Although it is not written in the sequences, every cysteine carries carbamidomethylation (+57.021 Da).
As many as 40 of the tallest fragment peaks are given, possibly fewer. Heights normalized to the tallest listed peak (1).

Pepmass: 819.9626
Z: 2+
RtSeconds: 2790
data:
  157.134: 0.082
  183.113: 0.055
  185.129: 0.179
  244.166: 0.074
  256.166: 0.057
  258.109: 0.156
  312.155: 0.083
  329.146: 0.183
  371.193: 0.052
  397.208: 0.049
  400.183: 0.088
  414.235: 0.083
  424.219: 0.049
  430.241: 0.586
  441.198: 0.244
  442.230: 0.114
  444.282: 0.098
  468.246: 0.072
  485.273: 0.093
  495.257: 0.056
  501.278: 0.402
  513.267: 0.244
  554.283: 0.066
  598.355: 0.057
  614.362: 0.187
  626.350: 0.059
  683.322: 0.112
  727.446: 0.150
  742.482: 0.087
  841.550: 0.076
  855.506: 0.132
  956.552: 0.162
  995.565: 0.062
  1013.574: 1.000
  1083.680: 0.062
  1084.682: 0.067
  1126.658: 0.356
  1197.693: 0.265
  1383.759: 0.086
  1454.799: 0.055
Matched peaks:
157.134  a2
185.129  b2
256.166  b3
258.109  int(AGE)
329.146  int(AAGE)
371.193  int(GEAI)
414.235  a5
424.219  b5-18
430.241  y4
442.230  b5
485.273  a6
495.257  b6-18
501.278  y5
513.267  b6
598.355  a7
614.362  y6
626.350  b7
727.446  y7
855.506  y8
956.552  y9
995.565  y10-18
1013.574  y10
1126.658  y11
1197.693  y12
1383.759  y14
1454.799  y15
Leading candidate: LAAGEAIGTQLLAPTGR, 0.99
Share of listed intensity explained: 80% | Backbone bonds with an ion: 11 of 16 | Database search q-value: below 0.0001 | Taxon: Cupriavidus necator | Measured neutral mass: 1637.911 Da | Stretches of unproven order: L1-A2, G4-E5, P14-R17

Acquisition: The material is from Cupriavidus necator H16. Sample conditions: strain: H16 (DSM 428); genome: GCA_000009285.2; material: whole cells; setting: chemostat steady state; medium: minimal medium, ammonium limitation (fructose carbon source); dilution rate: 0.25 per hour. Digestion enzyme: trypsin. Mass spectrometer: Q Exactive HF. Fragmentation method: HCD.